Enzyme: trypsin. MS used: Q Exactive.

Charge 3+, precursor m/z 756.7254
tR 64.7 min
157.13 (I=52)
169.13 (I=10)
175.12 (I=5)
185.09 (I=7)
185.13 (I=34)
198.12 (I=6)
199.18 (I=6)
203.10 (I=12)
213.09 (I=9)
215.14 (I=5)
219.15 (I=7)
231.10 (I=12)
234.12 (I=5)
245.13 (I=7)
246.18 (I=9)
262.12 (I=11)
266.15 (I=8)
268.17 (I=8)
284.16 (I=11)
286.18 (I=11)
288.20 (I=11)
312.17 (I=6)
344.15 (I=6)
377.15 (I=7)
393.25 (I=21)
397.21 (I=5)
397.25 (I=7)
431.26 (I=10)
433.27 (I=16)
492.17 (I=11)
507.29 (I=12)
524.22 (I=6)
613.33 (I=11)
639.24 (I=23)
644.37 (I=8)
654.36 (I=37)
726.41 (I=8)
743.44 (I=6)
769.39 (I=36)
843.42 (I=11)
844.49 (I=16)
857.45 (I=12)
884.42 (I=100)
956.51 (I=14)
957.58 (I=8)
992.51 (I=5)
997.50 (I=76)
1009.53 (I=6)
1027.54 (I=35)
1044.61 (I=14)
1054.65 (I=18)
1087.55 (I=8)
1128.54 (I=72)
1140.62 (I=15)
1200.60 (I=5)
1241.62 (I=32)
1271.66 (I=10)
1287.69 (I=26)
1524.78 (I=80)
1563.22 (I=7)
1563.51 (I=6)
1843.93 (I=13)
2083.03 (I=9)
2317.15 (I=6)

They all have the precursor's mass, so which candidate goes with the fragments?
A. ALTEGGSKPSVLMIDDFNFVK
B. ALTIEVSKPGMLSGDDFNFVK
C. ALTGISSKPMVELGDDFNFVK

A; ALTEGGSKPSVLMIDDFNFVK. Matched ions (b and y): 15 for A, 8 for B and 8 for C.

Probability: 0.99
Peak assignments: a(2)+ 157.13, int PS 185.09, b(2)+ 185.13, int TE-CO 203.10, int TE-H2O 213.09, int LT 215.14, int TE 231.10, int FN-CO 234.12, int LM 245.13, y(2)+ 246.18, int FN 262.12, int PSV-H2O 266.15, b(3)-H2O+ 268.17, int PSV 284.16, b(3)+ 286.18, int IDD 344.15, int DFN 377.15, y(3)+ 393.25, b(4)-H2O+ 397.21, int PSVL 397.25, int DDFN 492.17, y(4)+ 507.29, int DFNF 524.22, y(5)+ 654.36, y(6)+ 769.39, y(7)+ 884.42, y(8)+ 997.50, b(11)-H2O+ 1009.53, b(11)+ 1027.54, y(9)+ 1128.54, b(12)+ 1140.62, y(10)+ 1241.62, b(13)+ 1271.66, y(13)+ 1524.78